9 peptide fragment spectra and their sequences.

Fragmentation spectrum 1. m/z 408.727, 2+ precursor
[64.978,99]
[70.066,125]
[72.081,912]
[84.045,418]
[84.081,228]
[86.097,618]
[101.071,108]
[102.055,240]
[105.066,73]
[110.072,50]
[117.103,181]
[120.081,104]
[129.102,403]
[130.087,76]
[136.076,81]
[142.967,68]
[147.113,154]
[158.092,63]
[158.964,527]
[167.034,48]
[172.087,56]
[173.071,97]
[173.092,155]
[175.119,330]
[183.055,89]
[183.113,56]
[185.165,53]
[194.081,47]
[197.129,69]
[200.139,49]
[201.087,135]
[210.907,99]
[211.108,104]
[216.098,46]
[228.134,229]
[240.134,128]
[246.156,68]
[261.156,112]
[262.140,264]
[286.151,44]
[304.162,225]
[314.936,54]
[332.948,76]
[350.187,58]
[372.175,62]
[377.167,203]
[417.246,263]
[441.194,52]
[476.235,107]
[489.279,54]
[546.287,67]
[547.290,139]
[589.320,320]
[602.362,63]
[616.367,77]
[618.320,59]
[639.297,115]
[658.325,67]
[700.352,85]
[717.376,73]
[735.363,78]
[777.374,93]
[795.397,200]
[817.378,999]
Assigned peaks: 147.113 y1+ | 262.140 y2+ | 377.167 y3+ | 476.235 y4+ | 589.320 y5+ | 717.376 y6+ | 228.134 b2+ | 129.102 y1-H2O+ | 130.087 y1-NH3+ | 700.352 y6-NH3+ | 350.187 y6-H2O++ | 211.108 b2-NH3+ | 200.139 a2+ | 72.081 V immonium | 84.045 Q-NH3 immonium | 84.081 K-NH3 immonium | 86.097 L/I immonium | 101.071 Q immonium
Likeliest peptide: VQIVDDK
How sure: confident
Share of listed intensity explained: 42% | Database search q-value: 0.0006 | Order not fixed by the main ion series: none

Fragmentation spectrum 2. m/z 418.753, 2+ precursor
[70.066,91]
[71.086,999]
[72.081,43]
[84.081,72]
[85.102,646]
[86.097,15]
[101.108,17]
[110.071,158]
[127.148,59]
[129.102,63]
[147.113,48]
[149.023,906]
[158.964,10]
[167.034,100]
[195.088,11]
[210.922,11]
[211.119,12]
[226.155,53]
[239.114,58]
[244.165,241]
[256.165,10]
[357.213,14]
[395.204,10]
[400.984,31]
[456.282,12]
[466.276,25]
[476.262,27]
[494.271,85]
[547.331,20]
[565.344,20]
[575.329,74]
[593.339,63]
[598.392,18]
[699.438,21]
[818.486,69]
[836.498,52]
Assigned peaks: 147.113 y1+ | 244.165 y2+ | 598.392 y6+ | 699.438 y7+ | 239.114 b2+ | 395.204 b4+ | 494.271 b5+ | 593.339 b6+ | 129.102 y1-H2O+ | 226.155 y2-H2O+ | 476.262 b5-H2O+ | 575.329 b6-H2O+ | 211.119 a2+ | 466.276 a5+ | 565.344 a6+ | 836.498 p+ | 256.165 VGV internal | 357.213 TVGV internal | 70.066 P immonium | 72.081 V immonium | 84.081 K-NH3 immonium | 101.108 K immonium | 110.071 H immonium
Likeliest peptide: HTVGVVPK
How sure: confident
Share of listed intensity explained: 31% | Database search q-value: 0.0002 | Order not fixed by the main ion series: V3-G4

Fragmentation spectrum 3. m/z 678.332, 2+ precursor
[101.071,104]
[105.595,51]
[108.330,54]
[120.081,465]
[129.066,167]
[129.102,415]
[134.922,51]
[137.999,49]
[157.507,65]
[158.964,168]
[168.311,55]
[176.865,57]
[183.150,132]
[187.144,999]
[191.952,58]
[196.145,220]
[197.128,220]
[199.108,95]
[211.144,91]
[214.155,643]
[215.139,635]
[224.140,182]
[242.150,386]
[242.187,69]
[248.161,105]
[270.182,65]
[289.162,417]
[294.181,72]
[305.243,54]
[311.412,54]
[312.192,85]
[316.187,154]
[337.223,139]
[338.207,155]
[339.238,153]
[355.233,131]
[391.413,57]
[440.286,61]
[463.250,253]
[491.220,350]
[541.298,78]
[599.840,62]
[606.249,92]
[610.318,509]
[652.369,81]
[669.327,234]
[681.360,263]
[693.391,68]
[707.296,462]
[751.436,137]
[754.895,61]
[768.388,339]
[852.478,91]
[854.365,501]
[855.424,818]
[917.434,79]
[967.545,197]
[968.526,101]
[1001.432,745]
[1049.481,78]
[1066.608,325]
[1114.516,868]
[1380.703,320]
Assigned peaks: 289.162 y2+ | 491.220 y4+ | 606.249 y5+ | 707.296 y6+ | 854.365 y7+ | 1001.432 y8+ | 1114.516 y9+ | 242.150 b2+ | 355.233 b3+ | 224.140 b2-H2O+ | 337.223 b3-H2O+ | 338.207 b3-NH3+ | 101.071 a1+ | 214.155 a2+ | 669.327 p-H2O++ | 120.081 F immonium
Likeliest peptide: QILFFTDSDNR
How sure: confident
Share of listed intensity explained: 41% | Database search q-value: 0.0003 | Order not fixed by the main ion series: Q1-I2, S8-D9, N10-R11

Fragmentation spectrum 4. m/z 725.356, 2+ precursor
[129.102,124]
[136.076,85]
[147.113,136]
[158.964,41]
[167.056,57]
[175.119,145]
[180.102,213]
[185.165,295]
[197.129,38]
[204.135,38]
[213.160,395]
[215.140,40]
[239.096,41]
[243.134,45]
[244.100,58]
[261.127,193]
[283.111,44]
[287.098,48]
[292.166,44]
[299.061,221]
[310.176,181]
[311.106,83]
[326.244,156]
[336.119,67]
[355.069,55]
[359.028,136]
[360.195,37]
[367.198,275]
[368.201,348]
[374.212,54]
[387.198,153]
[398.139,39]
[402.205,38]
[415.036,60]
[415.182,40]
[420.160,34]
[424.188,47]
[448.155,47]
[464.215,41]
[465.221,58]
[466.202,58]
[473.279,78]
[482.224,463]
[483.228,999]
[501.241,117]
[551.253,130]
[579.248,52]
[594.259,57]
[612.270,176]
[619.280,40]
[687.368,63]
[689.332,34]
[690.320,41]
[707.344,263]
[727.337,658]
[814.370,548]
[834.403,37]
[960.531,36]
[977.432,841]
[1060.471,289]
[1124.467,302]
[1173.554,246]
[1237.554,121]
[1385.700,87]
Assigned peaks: 175.119 y1+ | 387.198 y3+ | 501.241 y4+ | 727.337 y6+ | 814.370 y7+ | 977.432 y8+ | 1124.467 y9+ | 1237.554 y10+ | 619.280 y10++ | 213.160 b2+ | 326.244 b3+ | 473.279 b4+ | 483.228 y4-H2O+ | 612.270 y5-H2O+ | 1060.471 y9-CH4SO+ | 1173.554 y10-CH4SO+ | 185.165 a2+ | 261.127 LM[+15.9949] internal | 283.111 M[+15.9949]Y-CO internal | 311.106 M[+15.9949]Y internal | 374.212 LLM[+15.9949] internal | 398.139 M[+15.9949]YS internal | 424.188 LM[+15.9949]Y internal | 136.076 Y immonium
Likeliest peptide: VLLM[+15.9949]YSPENPDR
How sure: confident
Share of listed intensity explained: 61% | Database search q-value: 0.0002 | Order not fixed by the main ion series: V1-L2, P7-E8, P10-D11

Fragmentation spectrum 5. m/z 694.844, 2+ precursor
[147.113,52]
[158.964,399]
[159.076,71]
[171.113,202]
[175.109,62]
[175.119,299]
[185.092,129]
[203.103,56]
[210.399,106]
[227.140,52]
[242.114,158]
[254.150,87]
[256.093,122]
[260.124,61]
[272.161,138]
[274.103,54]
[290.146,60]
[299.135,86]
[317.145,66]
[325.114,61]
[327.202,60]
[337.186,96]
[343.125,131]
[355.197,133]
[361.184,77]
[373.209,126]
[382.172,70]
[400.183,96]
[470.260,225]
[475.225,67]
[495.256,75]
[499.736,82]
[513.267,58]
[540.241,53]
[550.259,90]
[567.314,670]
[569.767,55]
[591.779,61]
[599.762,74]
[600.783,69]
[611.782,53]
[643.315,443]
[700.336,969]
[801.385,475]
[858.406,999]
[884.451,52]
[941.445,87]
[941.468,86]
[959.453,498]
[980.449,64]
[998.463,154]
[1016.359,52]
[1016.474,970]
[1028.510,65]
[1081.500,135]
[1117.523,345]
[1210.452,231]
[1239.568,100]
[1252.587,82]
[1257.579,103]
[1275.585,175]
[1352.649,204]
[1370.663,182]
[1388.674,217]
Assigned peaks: 175.119 y1+ | 290.146 y2+ | 361.184 y3+ | 475.225 y4+ | 643.315 y6+ | 700.336 y7+ | 801.385 y8+ | 858.406 y9+ | 959.453 y10+ | 1016.474 y11+ | 1117.523 y12+ | 1275.585 y14+ | 171.113 b2+ | 272.161 b3+ | 373.209 b4+ | 941.445 y10-H2O+ | 998.463 y11-H2O+ | 499.736 y11-H2O++ | 550.259 y12-H2O++ | 600.783 y13-H2O++ | 1257.579 y14-H2O+ | 254.150 b3-H2O+ | 355.197 b4-H2O+ | 513.267 b6-H2O+ | 1388.674 p+ | 159.076 GT internal | 175.109 TT-CO internal | 185.092 TT-H2O internal | 203.103 TT internal | 242.114 GTT-H2O internal | 260.124 GTT internal | 317.145 GTTG internal
Likeliest peptide: IGTTGTGTGPANADR
How sure: confident
Share of listed intensity explained: 66% | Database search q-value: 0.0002 | Order not fixed by the main ion series: P10-A11

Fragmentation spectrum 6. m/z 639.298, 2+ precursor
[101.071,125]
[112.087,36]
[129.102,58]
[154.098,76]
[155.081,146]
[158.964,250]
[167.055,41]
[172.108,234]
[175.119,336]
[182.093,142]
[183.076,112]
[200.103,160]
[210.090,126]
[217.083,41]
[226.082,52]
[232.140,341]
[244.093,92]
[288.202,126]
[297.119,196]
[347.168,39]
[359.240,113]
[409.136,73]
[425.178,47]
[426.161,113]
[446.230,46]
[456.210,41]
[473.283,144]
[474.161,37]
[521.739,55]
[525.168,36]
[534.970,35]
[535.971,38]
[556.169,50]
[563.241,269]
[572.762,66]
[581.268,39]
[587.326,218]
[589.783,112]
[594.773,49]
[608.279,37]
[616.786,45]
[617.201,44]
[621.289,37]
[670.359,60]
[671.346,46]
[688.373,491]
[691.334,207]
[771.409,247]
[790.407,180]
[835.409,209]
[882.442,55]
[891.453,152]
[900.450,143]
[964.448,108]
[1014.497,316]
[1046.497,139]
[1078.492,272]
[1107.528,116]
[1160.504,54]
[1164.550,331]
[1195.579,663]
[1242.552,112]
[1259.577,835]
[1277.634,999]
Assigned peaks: 175.119 y1+ | 288.202 y2+ | 359.240 y3+ | 473.283 y4+ | 587.326 y5+ | 688.373 y6+ | 835.409 y7+ | 964.448 y8+ | 1078.492 y9+ | 200.103 b2+ | 670.359 y6-H2O+ | 671.346 y6-NH3+ | 771.409 y7-CH4SO+ | 900.450 y8-CH4SO+ | 1014.497 y9-CH4SO+ | 182.093 b2-H2O+ | 183.076 b2-NH3+ | 297.119 b3-NH3+ | 425.178 b4-H2O+ | 426.161 b4-NH3+ | 101.071 a1+ | 172.108 a2+ | 112.087 R-NH3 immonium
Likeliest peptide: QANEM[+15.9949]TNNAIR
How sure: confident
Share of listed intensity explained: 39% | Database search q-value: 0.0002 | Order not fixed by the main ion series: Q1-A2

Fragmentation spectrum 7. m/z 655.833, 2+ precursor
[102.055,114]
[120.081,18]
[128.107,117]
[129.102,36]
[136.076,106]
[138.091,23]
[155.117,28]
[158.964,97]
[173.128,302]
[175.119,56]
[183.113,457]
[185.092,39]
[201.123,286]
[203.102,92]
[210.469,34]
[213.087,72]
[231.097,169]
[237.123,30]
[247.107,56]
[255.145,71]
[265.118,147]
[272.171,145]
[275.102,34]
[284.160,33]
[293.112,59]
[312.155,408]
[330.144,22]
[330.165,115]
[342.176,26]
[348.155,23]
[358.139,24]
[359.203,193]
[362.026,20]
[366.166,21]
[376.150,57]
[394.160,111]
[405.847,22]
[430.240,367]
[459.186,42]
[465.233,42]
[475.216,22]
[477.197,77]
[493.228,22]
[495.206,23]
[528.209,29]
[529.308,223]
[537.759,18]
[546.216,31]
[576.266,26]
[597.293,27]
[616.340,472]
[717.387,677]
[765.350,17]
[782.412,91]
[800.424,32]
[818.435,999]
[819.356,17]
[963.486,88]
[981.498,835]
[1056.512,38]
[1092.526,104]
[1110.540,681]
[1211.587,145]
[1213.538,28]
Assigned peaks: 175.119 y1+ | 272.171 y2+ | 359.203 y3+ | 430.240 y4+ | 529.308 y5+ | 616.340 y6+ | 717.387 y7+ | 818.435 y8+ | 981.498 y9+ | 1110.540 y10+ | 1211.587 y11+ | 201.123 b2+ | 330.165 b3+ | 493.228 b4+ | 255.145 y2-NH3+ | 342.176 y3-NH3+ | 800.424 y8-H2O+ | 963.486 y9-H2O+ | 1092.526 y10-H2O+ | 597.293 y11-H2O++ | 183.113 b2-H2O+ | 312.155 b3-H2O+ | 475.216 b4-H2O+ | 576.266 b5-H2O+ | 173.128 a2+ | 465.233 a4+ | 185.092 SP internal | 203.102 TT internal | 213.087 TE-H2O internal | 231.097 TE internal | 237.123 YT-CO internal | 247.107 YT-H2O internal | 265.118 YT internal | 275.102 EY-H2O internal | 293.112 EY internal | 348.155 YTT-H2O internal | 366.166 YTT internal | 376.150 TEY-H2O internal | 394.160 TEY internal | 495.206 TEYT internal | 102.055 E immonium | 136.076 Y immonium
Likeliest peptide: VTEYTTSVASPR
How sure: confident
Share of listed intensity explained: 90% | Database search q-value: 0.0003 | Order not fixed by the main ion series: none

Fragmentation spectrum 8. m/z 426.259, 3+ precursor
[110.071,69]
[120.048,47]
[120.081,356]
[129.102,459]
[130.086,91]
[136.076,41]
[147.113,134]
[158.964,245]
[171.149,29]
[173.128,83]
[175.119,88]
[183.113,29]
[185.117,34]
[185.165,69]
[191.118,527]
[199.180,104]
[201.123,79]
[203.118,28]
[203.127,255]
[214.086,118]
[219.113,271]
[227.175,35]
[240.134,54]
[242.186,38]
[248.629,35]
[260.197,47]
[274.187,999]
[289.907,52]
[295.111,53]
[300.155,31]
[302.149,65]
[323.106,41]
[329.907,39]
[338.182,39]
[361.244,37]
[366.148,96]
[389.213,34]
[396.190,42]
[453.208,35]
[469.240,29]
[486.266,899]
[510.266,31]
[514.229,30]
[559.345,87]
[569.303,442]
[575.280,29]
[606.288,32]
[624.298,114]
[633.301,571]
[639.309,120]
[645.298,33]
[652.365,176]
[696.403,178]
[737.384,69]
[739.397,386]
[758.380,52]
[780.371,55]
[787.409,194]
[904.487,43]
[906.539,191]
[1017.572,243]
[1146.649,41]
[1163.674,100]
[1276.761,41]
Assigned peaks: 147.113 y1+ | 260.197 y2+ | 559.345 y5+ | 696.403 y6+ | 906.539 y8+ | 1163.674 y10+ | 242.186 b2+ | 904.487 b8+ | 1017.572 b9+ | 129.102 y1-H2O+ | 130.086 y1-NH3+ | 1146.649 y10-NH3+ | 1276.761 p+ | 110.071 H immonium
Likeliest peptide: LKEPIHGELLK
How sure: fairly confident
Share of listed intensity explained: 19% | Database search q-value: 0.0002 | Order not fixed by the main ion series: P4-I5, G7-E8

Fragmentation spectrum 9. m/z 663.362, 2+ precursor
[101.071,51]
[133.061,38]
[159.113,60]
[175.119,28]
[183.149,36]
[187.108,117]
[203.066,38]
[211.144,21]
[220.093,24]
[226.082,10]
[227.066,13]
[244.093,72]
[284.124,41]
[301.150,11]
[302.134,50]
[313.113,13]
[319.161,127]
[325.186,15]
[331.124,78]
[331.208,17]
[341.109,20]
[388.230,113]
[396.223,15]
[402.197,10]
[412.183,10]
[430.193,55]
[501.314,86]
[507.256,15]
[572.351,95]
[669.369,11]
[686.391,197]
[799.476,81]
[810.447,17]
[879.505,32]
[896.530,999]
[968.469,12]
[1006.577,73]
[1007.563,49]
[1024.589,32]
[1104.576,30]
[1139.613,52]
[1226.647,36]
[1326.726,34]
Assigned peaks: 175.119 y1+ | 331.208 y3+ | 388.230 y4+ | 501.314 y5+ | 572.351 y6+ | 686.391 y7+ | 799.476 y8+ | 896.530 y9+ | 1024.589 y10+ | 1139.613 y11+ | 1226.647 y12+ | 187.108 b2+ | 302.134 b3+ | 430.193 b4+ | 669.369 y7-NH3+ | 879.505 y9-NH3+ | 1007.563 y10-NH3+ | 284.124 b3-H2O+ | 412.183 b4-H2O+ | 159.113 a2+ | 402.197 a4+ | 183.149 PI-CO internal | 203.066 SD internal | 211.144 PI internal | 244.093 DQ internal | 313.113 SDQ-H2O internal | 325.186 PIN internal | 331.124 SDQ internal | 396.223 PINA internal | 101.071 Q immonium
Likeliest peptide: VSDQPINAIGGVR
How sure: confident
Share of listed intensity explained: 86% | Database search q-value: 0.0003 | Order not fixed by the main ion series: G11-V12

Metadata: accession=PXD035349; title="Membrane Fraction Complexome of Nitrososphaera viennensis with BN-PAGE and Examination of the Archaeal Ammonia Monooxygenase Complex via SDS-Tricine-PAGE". Sample origin: Nitrososphaera viennensis EN76. The proteins had been digested by trypsin. Recorded on Q Exactive HF. Where isotope peaks gave a fragment's charge, it was converted to its singly charged m/z.